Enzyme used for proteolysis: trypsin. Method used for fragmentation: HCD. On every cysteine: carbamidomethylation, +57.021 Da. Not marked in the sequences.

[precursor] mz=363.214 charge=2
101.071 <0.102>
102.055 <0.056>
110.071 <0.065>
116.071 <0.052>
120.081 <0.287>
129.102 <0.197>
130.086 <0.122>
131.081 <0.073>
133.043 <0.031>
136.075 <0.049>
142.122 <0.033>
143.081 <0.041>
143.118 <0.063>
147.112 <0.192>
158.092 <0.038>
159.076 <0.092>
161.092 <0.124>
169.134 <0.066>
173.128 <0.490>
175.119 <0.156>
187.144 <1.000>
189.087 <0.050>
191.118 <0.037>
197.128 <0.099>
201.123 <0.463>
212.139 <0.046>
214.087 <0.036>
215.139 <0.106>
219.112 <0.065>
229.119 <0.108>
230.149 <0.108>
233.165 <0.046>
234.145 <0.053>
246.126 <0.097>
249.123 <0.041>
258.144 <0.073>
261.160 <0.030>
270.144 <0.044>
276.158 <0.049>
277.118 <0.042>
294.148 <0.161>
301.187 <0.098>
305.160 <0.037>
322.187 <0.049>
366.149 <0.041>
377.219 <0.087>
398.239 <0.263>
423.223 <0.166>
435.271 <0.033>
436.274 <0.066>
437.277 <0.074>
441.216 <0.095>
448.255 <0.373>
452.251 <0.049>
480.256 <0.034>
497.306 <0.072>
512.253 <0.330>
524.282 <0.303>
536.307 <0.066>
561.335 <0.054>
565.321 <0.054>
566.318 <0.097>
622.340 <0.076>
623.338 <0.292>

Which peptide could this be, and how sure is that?
DIVPPGK
Match confidence: 90%

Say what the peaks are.
a2+ at 201.123, y4+ at 398.239, y1-H2O+ at 129.102, y1+ at 147.112, y1-NH3+ at 130.086, b2+ at 229.119, y3+ at 301.187, y5+ at 497.306

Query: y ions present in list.
y1, y3, y4 and y5.

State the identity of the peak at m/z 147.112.
mz=147.112; ion=y1+; description=the last residue (K), charge 1+

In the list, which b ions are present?
b2.

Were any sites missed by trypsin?
Missed sites: 0.